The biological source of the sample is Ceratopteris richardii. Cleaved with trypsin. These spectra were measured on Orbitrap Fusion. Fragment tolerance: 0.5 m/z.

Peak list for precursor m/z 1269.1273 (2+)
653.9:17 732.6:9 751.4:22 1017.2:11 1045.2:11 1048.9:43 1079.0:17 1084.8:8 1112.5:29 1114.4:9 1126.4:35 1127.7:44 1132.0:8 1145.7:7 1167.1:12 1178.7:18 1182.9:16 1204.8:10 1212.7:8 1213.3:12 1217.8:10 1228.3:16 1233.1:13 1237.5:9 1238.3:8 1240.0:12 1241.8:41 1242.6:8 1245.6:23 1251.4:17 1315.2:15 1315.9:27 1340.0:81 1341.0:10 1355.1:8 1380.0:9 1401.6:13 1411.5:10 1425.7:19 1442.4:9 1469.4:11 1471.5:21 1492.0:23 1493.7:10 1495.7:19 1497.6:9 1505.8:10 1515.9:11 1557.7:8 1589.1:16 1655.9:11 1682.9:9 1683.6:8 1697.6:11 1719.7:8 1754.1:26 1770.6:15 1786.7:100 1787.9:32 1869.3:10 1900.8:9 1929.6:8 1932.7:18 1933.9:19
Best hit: VLYEVFPMSFLVEQAGGM(+15.99)AFTGK [strong]
Mods: oxidation on M18
Calculated mass: 2536.2382 Da
Mass error: +0.7 ppm
Backbone bonds with an ion: 5 of 22
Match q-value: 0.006
Protein match: Fructose-1,6-bisphosphatase, cytosolic (KP509_30G031700, A0A8T2R3A9)
Protein positions: 280-302
Neutral mass: 2536.240 Da
Order not shown by the fragments: V1-E4, P7-V12, E13-Q14, A15-K23
Assigned peaks: [(1112.5, "y11"), (1786.7, "y17"), (1933.9, "y18"), (1017.2, "y19(2+)"), (751.4, "b6"), (1425.7, "b12"), (1682.9, "b14"), (1787.9, "y17+i")]